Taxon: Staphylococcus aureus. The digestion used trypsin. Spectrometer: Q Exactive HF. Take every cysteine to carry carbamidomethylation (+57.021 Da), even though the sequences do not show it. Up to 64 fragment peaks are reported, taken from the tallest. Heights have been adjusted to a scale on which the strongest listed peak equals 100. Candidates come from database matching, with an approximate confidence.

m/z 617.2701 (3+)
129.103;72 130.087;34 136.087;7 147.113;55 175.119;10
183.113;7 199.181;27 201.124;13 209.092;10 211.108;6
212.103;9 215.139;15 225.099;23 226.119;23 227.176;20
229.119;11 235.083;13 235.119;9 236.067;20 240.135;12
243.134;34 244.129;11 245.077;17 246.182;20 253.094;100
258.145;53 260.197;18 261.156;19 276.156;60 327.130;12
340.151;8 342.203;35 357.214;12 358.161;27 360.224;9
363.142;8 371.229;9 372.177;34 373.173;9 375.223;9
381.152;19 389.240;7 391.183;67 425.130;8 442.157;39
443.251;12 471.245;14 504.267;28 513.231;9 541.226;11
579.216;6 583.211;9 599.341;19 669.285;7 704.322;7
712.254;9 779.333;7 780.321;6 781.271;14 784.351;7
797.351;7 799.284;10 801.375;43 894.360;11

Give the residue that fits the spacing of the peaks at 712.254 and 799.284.
Subtraction gives 87.030, which matches the residue mass of serine (S) (87.032).

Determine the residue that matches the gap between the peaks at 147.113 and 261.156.
The difference is 114.043, which corresponds to asparagine (N), residue mass 114.043.

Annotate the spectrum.
147.113 [y1], 261.156 [y2], 360.224 [y3], 704.322 [y6], 801.375 [y7], 253.094 [b2], 381.152 [b3], 583.211 [b5], 712.254 [b6], 799.284 [b7], 129.103 [y1-H2O], 130.087 [y1-NH3], 244.129 [y2-NH3], 784.351 [y7-NH3], 235.083 [b2-H2O], 363.142 [b3-H2O], 781.271 [b7-H2O], 894.360 [b8-H2O], 225.099 [a2], 327.130 [PND internal], 442.157 [PNDD internal], 541.226 [PNDDV internal]

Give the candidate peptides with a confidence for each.
1) DHQSDESIHPNDDVNK [99%]